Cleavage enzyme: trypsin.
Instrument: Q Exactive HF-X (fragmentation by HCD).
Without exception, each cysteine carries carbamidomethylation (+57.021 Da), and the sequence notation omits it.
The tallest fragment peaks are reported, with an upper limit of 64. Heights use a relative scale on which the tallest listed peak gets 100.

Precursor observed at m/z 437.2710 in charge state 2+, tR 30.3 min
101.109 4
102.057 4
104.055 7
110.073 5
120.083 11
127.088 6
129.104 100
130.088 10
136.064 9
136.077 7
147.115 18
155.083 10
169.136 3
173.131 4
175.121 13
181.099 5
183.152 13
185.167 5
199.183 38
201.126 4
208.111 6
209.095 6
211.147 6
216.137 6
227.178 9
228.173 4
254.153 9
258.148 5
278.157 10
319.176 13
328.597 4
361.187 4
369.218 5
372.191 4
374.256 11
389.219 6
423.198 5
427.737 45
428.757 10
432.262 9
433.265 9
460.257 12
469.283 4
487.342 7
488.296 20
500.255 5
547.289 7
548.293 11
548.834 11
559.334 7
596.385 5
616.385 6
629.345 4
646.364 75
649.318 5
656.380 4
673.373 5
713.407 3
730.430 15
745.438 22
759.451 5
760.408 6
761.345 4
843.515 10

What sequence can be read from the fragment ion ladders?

The precursor's neutral mass is 872.527 Da, given m/z 437.2710 and charge 2+.

The y series is read from the C-terminus and starts from water plus a proton (19.018):
y1 147.115: +128.097 = K
y2 278.157: +131.042 = M
y4 488.296: +210.139 = perhaps L/I + P (order unknown)
y5 559.334: +71.038 = A
y6 646.364: +87.030 = S
y7 745.438: +99.074 = V
From: last y ion; to: whole peptide (MH+); difference: 128.10 = K

b series, N-terminal residue first, counted from a proton (1.007):
b2 228.173: +227.166 = perhaps K + V (order unknown)
b(n) 596.385: +368.212 = an open gap
MH+ - H2O - last b ion: 259.14 = perhaps K + M (order unknown)

So far the sequence reads KVSA(210.139 Da)MK, with masses in place of the unread parts.

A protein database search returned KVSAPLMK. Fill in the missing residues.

210.139 = PL (calculated 210.137)
Its calculated mass is 872.515 Da, and the precursor gives 872.527.

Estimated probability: 0.99
Peak labels:
101.109 → a(1)
104.055 → imm(M)
129.104 → y(1)-H2O
130.088 → y(1)-NH3
147.115 → y(1)
211.147 → b(2)-NH3
228.173 → b(2)
258.148 → internal VSA
278.157 → y(2)
369.218 → b(4)-NH3
428.757 → precursor-NH3²⁺
488.296 → y(4)
559.334 → y(5)
596.385 → b(6)
629.345 → y(6)-NH3
646.364 → y(6)
745.438 → y(7)
Further peaks fit a co-eluting peptide: SKGPVINEIAKR, 3+, precursor 437.94. Ions: y(1) 175.121, b(2) 216.137, y(3) 374.256, b(5) 469.283, y(4) 487.342, y(5) 616.385, y(6) 730.430, y(7) 843.515